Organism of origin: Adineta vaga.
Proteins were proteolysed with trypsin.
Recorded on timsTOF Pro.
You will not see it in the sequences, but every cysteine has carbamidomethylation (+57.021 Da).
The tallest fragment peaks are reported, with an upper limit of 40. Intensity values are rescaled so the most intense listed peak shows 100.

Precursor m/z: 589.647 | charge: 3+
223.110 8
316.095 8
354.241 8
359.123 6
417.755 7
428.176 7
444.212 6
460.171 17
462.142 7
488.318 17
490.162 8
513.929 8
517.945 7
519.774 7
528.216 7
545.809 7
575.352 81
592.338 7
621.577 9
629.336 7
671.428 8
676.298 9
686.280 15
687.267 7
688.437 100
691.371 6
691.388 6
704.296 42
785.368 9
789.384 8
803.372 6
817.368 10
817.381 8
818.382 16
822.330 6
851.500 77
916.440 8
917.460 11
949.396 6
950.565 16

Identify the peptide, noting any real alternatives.
TNDEMLLVYLSSLIR
Estimated confidence: 99%

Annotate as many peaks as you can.
internal NDE (359.123) | b4 (460.171) | y4 (488.318) | internal NDEM (490.162) | y5 (575.352) | a6 (676.298) | b6-18 (686.280) | b6-17 (687.267) | y6 (688.437) | b6 (704.296) | a7 (789.384) | b7 (817.381) | y7 (851.500) | b8 (916.440) | y8 (950.565)

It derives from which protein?
26S proteasome non-ATPase regulatory subunit 7 (EDS130_LOCUS15780, A0A814I517, Adineta ricciae), residues 287 to 301 (not unique: other genes encoding it, 14).

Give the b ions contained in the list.
b4, b6, b7 and b8.

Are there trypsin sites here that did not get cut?
There are none.